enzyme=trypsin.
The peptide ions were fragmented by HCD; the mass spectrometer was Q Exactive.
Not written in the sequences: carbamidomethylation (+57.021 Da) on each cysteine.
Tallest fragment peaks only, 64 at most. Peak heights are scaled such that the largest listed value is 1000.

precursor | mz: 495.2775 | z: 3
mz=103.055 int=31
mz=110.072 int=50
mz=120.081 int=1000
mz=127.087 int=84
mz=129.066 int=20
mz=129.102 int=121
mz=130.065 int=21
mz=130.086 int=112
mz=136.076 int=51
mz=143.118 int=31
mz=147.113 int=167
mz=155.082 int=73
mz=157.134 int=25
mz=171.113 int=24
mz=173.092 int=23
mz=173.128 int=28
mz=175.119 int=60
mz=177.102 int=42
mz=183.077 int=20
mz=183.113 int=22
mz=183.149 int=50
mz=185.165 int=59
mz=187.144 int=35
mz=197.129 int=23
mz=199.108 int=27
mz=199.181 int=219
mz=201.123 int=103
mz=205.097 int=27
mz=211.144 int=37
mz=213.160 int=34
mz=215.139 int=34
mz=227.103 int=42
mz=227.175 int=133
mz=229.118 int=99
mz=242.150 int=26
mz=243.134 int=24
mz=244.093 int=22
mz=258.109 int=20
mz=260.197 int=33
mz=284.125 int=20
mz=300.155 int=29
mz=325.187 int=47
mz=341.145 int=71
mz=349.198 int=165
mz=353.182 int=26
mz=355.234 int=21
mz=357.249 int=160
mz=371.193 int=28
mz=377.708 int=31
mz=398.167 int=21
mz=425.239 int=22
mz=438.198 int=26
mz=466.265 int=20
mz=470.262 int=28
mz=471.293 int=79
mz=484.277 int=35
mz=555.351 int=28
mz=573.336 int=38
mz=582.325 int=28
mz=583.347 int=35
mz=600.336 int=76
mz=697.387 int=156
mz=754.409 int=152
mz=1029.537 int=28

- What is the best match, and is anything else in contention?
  {"LLVEAGFGPENPLK": "99%"}

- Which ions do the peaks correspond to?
  120.081 (imm(F)); 127.087 (GP-28 internal); 129.066 (AG internal); 129.102 (y1-18); 130.086 (y1-17); 147.113 (y1); 155.082 (GP internal); 177.102 (GF-28 internal); 183.149 (PL-28 internal); 185.165 (LV-28 internal); 199.108 (PE-28 internal); 199.181 (a2); 201.123 (VE-28 internal); 205.097 (GF internal); 211.144 (PL internal); 213.160 (LV internal); 227.103 (PE internal); 227.175 (b2); 229.118 (VE internal); 244.093 (EN internal); 258.109 (EAG internal); 260.197 (y2); 284.125 (GPE internal); 300.155 (VEA internal); 325.187 (NPL internal); 341.145 (PEN internal); 349.198 (y6^2+); 357.249 (y3); 377.708 (y7^2+); 398.167 (GPEN internal); 438.198 (PENP internal); 471.293 (y4); 555.351 (a6); 582.325 (y5-18); 583.347 (b6); 600.336 (y5); 697.387 (y6); 754.409 (y7); 1029.537 (y10)

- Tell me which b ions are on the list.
  b2 and b6.

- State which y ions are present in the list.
  y1, y2, y3, y4, y5, y6, y7 and y10.

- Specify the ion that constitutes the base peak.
  m/z 120.081 is assigned as imm(F), that is, the immonium ion of phenylalanine.

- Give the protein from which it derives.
  Oligopeptide transport system permease protein B (oppA, B6EH49), residues 384 to 397.